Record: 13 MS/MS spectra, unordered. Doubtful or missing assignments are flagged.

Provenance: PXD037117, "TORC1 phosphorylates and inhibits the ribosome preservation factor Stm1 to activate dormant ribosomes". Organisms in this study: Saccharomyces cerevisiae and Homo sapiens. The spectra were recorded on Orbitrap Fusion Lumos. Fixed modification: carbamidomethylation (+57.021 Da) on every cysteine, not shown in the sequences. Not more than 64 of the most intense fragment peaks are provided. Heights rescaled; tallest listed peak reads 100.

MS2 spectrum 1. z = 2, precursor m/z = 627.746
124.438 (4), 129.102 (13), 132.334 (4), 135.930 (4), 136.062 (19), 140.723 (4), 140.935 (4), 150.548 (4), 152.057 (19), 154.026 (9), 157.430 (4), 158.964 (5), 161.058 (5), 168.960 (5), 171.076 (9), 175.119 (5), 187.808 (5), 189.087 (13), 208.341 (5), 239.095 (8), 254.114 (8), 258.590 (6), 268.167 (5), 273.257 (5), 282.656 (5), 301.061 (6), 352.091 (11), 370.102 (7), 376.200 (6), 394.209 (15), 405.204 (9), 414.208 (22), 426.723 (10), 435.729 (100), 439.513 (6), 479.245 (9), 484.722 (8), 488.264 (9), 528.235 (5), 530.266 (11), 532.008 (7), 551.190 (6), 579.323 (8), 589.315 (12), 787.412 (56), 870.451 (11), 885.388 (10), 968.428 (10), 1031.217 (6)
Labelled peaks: 171.076: b2-H2O+ | 175.119: y1+ | 189.087: b2+ | 352.091: b3-H2O+ | 370.102: b3+ | 394.209: y7-H3PO4++ | 484.722: y8-H3PO4++ | 488.264: y4-H3PO4+ | 528.235: y9-H3PO4++ | 589.315: y5-H3PO4+ | 787.412: y7-H3PO4+ | 885.388: y7+ | 968.428: y8-H3PO4+
Sequence: TST[Phospho]PTTMLS[Phospho]R (90%); or TST[Phospho]PTT[Phospho]MLSR (10%)
The doubt is over which residue is modified.
Calculated monoisotopic mass: 1253.4764 Da
Bonds covered: 3 of 9
Measured neutral mass: 1253.477 Da
Stretches of unproven order: T1-S2, P4-S9

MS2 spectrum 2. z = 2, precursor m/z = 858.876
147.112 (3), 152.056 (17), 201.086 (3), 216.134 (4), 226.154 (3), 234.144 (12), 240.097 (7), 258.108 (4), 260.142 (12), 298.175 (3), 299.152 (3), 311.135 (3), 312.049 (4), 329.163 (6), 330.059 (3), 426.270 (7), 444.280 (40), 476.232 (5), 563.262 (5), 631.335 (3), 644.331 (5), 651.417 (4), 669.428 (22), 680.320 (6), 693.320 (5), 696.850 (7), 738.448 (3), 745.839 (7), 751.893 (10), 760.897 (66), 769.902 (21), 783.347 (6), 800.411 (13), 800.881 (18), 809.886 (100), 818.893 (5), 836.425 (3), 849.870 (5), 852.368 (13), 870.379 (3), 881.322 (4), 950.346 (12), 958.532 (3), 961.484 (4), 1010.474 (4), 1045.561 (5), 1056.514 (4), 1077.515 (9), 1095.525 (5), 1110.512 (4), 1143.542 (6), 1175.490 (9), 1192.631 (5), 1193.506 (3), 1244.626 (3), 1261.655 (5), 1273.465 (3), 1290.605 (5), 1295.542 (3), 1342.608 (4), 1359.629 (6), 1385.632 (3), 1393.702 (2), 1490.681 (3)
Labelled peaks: 147.112: y1+ | 216.134: y2-H2O+ | 226.154: internal PK | 234.144: y2+ | 260.142: b2+ | 298.175: internal PIS | 329.163: b3-H3PO4+ | 426.270: y4-H2O+ | 444.280: y4+ | 476.232: b4-H3PO4+ | 563.262: b5-H3PO4+ | 651.417: y6-H2O+ | 669.428: y6+ | 680.320: y12-H3PO4++ | 693.320: b12-H3PO4++ | 738.448: y7-H3PO4+ | 745.839: y13-H3PO4++ | 783.347: b7-H3PO4+ | 809.886: precursor-H3PO4++ | 836.425: y7+ | 849.870: precursor-H2O++ | 881.322: b7+ | 950.346: b8-H3PO4+ | 958.532: y9-H3PO4+ | 1045.561: y10-H3PO4+ | 1056.514: y9+ | 1143.542: y10+ | 1175.490: b10-H3PO4+ | 1192.631: y11-H3PO4+ | 1273.465: b10+ | 1290.605: y11+ | 1359.629: y12-H3PO4+ | 1385.632: b12-H3PO4+ | 1490.681: y13-H3PO4+
Sequence: KMS[Phospho]FSGYS[Phospho]PKPISK (99%)
Calculated monoisotopic mass: 1715.7395 Da
Bonds covered: 9 of 13
Measured neutral mass: 1715.737 Da
Stretches of unproven order: K1-M2, G6-Y7, P9-K10, P11-I12

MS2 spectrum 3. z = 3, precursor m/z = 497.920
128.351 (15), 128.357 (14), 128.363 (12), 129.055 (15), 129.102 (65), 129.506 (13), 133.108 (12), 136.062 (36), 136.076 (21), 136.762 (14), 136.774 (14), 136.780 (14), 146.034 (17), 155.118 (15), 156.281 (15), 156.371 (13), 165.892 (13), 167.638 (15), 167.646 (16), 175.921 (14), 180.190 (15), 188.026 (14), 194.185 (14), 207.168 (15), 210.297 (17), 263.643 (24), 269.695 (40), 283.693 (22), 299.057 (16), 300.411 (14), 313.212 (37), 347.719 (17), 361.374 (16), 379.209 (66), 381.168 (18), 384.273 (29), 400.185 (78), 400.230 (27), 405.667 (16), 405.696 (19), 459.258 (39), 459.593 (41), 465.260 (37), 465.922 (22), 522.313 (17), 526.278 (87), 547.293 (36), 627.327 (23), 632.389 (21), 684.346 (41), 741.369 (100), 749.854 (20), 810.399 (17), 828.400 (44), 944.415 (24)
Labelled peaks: 263.643: y4++ | 283.693: b5-H3PO4++ | 379.209: y3+ | 384.273: b3+ | 405.696: y8-H2O++ | 465.260: precursor-H3PO4+++ | 526.278: y4+ | 627.327: y5+ | 684.346: y6+ | 741.369: y7+ | 828.400: y8+
Sequence: VRKS[Phospho]ISGGTFGFR (90%); or VRKSIS[Phospho]GGTFGFR (10%)
The doubt is over which residue is modified.
Calculated monoisotopic mass: 1490.7395 Da
Bonds covered: 7 of 12
Measured neutral mass: 1490.738 Da
Stretches of unproven order: V1-K3, S4-I5, G11-R13

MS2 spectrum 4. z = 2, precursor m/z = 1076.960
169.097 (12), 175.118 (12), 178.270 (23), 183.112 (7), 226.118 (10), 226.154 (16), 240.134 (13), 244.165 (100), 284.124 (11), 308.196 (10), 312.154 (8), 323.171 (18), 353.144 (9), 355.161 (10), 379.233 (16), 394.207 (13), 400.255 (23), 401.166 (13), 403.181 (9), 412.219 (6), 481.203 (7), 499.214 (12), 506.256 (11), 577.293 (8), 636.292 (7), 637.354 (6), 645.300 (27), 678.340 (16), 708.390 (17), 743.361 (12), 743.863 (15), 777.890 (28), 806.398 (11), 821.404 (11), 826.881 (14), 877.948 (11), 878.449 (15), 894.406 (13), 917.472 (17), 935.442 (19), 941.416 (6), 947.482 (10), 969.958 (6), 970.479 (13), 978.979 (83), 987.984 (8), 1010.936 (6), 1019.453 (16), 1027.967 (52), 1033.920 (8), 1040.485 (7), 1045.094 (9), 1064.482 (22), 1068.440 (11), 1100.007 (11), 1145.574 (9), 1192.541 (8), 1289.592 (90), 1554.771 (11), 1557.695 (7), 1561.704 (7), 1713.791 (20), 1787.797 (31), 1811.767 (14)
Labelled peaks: none
Sequence: unknown
Measured neutral mass: 2151.905 Da

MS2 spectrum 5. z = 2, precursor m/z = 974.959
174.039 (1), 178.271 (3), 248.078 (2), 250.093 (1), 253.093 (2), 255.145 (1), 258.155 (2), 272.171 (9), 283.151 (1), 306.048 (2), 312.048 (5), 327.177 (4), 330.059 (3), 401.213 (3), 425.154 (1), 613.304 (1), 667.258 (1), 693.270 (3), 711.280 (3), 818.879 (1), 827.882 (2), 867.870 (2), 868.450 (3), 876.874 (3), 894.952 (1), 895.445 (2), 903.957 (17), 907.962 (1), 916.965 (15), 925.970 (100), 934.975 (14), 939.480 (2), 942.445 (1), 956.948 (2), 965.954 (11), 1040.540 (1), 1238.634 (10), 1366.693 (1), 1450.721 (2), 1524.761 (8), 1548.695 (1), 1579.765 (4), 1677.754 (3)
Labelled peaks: 255.145: y2-NH3+ | 258.155: b2+ | 272.171: y2+ | 327.177: b3-H3PO4+ | 401.213: y3+ | 425.154: b3+ | 613.304: b6-H3PO4+ | 693.270: b6-H2O+ | 711.280: b6+ | 868.450: y8+ | 925.970: precursor-H3PO4++ | 939.480: y9+ | 965.954: precursor-H2O++ | 1040.540: y10+ | 1238.634: y12+ | 1366.693: y13+ | 1450.721: b15-H3PO4+ | 1524.761: y15+ | 1548.695: b15+ | 1579.765: b16-H3PO4+ | 1677.754: b16+
Sequence: RTS[Phospho]GTQPTTAPVAAEEPR (95%)
Calculated monoisotopic mass: 1947.9051 Da
Bonds covered: 9 of 17
Measured neutral mass: 1947.903 Da
Stretches of unproven order: R1-T2, G4-T5, P7-T8, P11-E15, P17-R18

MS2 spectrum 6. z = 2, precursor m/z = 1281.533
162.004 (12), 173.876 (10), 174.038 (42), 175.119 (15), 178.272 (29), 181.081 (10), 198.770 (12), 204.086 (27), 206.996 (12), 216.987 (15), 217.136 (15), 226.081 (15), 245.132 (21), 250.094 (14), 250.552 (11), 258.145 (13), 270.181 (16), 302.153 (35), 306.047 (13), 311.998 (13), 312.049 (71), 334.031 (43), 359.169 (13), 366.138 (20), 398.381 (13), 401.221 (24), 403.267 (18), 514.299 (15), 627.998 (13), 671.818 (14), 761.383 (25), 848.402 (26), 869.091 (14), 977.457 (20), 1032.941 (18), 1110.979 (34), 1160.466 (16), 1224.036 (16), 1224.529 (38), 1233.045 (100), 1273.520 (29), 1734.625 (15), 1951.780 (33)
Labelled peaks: none
Sequence: no peptide assigned
Measured neutral mass: 2561.051 Da

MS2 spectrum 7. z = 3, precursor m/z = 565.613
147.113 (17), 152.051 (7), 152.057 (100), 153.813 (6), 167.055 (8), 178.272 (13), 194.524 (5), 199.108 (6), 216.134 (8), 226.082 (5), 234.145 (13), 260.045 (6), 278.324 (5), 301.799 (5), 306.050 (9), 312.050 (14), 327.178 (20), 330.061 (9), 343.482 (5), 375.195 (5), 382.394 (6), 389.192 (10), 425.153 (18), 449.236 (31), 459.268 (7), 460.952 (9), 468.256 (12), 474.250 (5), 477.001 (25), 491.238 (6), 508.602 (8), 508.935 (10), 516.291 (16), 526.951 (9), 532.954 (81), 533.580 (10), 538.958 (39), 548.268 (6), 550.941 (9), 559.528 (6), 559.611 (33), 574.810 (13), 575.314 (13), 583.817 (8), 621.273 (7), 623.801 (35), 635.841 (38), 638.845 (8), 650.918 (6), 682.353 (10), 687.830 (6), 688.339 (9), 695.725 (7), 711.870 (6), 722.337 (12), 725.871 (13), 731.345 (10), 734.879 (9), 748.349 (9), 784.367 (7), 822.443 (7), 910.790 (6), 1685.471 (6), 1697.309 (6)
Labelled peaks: 147.113: y1+ | 216.134: y2-H2O+ | 234.145: y2+ | 327.178: b3-H3PO4+ | 389.192: b6++ | 425.153: b3+ | 449.236: y5+ | 474.250: b8++ | 532.954: precursor-H3PO4+++ | 559.611: precursor-H2O+++ | 574.810: b11-H3PO4++ | 575.314: b11-H3PO4++ M+1 | 621.273: b5+ | 623.801: b11++ | 635.841: y13++ | 638.845: b13-H3PO4++ | 682.353: b14-H3PO4++ | 687.830: b13++ | 688.339: b13++ M+1 | 722.337: b14-H2O++ | 725.871: b15-H3PO4++ | 731.345: b14++ | 748.349: y8+
Sequence: TRS[Phospho]PVRGISPDAGSSK (95%)
Calculated monoisotopic mass: 1693.8149 Da
Bonds covered: 8 of 15
Measured neutral mass: 1693.817 Da
Stretches of unproven order: T1-S3, P4-V5, G7-I8, S9-D11, A12-G13

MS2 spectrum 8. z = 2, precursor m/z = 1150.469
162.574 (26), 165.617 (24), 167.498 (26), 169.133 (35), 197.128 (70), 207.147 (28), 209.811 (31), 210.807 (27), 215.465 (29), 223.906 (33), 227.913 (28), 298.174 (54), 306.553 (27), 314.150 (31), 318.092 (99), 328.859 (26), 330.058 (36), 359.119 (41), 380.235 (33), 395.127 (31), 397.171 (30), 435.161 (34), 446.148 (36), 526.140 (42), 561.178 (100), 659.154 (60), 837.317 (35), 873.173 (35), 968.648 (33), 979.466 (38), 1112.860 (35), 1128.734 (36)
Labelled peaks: none
Sequence: no reliable match
Measured neutral mass: 2298.923 Da

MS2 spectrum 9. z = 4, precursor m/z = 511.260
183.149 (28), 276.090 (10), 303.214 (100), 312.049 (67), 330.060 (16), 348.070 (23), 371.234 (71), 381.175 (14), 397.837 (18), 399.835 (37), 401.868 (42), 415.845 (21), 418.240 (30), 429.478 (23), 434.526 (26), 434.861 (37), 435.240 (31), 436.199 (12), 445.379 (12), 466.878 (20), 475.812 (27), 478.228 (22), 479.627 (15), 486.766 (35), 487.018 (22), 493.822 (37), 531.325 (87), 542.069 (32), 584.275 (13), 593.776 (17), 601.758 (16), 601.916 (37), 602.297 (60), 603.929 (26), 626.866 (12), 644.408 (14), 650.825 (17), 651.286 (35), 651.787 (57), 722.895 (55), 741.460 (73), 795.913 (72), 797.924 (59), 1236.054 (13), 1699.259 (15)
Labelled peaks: none
Sequence: unidentified
Measured neutral mass: 2041.011 Da

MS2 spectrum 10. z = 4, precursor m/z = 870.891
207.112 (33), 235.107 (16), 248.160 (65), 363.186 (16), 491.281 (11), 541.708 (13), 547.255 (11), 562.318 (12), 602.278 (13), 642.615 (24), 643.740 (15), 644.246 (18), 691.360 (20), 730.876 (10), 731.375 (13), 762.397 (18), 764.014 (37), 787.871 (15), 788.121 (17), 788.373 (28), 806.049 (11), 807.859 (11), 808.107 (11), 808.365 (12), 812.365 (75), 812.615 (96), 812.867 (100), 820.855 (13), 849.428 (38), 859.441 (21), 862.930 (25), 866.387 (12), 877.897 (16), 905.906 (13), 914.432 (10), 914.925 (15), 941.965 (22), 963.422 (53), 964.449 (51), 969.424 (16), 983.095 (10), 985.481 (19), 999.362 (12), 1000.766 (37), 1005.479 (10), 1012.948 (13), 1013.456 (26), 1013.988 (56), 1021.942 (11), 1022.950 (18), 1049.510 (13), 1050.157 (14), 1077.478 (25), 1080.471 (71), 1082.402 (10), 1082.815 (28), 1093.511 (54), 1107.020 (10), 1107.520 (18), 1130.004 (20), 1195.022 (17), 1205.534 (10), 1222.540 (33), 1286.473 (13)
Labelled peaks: 207.112: a2+ | 235.107: b2+ | 248.160: y2+ | 363.186: y3+ | 491.281: y4+ | 547.255: y10++ | 562.318: y5+ | 691.360: y6+ | 762.397: y7+ | 764.014: y21+++ | 812.365: y29++++ | 812.615: y29++++ M+1 | 812.867: y29++++ M+2 | 849.428: y8+ | 866.387: precursor-H2O++++ | 964.449: y9+ | 1022.950: b18++ | 1080.471: b19++ | 1082.815: y29+++ | 1130.004: b20++ | 1222.540: y11+
Sequence: YAPSVQLNHT[Phospho]PRDAEDLGDVEEDSAEAKDTK (55%); or YAPS[Phospho]VQLNHTPRDAEDLGDVEEDSAEAKDTK (40%)
The doubt is over which residue is modified.
Measured neutral mass: 3479.535 Da

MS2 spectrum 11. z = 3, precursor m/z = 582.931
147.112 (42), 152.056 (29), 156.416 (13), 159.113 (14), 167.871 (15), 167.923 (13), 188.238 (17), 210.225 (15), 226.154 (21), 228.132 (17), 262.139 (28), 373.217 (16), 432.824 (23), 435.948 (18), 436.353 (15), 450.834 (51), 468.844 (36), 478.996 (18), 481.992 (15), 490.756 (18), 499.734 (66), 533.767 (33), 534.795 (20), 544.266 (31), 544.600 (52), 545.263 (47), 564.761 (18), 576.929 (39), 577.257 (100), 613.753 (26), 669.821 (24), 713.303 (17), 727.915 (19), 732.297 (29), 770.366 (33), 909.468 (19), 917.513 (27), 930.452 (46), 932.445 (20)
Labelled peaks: none
Sequence: unknown
Measured neutral mass: 1745.771 Da

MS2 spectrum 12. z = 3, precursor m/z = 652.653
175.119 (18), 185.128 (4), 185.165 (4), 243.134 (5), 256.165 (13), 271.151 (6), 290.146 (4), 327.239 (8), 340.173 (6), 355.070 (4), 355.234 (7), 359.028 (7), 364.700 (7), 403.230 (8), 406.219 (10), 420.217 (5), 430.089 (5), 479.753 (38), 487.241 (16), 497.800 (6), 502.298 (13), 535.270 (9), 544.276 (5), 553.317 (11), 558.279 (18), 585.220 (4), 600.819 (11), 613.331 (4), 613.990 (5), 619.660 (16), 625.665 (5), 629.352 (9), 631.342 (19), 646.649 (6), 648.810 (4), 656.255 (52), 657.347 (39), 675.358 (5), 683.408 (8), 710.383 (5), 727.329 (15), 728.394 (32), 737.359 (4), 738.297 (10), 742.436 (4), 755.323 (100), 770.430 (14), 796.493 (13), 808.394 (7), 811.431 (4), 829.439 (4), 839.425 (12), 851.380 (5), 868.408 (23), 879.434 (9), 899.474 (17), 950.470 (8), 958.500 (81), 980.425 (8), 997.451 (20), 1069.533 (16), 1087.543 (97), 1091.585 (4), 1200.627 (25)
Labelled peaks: none
Sequence: not identified
Measured neutral mass: 1954.937 Da

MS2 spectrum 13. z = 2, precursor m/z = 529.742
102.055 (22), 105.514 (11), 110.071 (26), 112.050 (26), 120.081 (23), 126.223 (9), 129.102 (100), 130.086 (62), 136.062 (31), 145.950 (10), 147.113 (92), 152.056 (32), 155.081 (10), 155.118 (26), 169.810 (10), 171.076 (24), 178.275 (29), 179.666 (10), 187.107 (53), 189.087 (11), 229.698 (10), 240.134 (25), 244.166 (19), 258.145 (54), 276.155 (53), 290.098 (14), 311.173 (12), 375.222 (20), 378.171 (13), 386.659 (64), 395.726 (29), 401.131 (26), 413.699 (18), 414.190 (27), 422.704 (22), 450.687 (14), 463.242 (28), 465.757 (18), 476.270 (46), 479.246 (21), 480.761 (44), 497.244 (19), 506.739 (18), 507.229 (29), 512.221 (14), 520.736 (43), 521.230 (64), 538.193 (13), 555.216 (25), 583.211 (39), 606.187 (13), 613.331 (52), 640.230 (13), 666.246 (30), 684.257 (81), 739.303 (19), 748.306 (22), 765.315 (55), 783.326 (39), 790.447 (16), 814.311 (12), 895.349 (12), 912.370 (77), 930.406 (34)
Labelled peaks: none
Sequence: no reliable match
Measured neutral mass: 1057.469 Da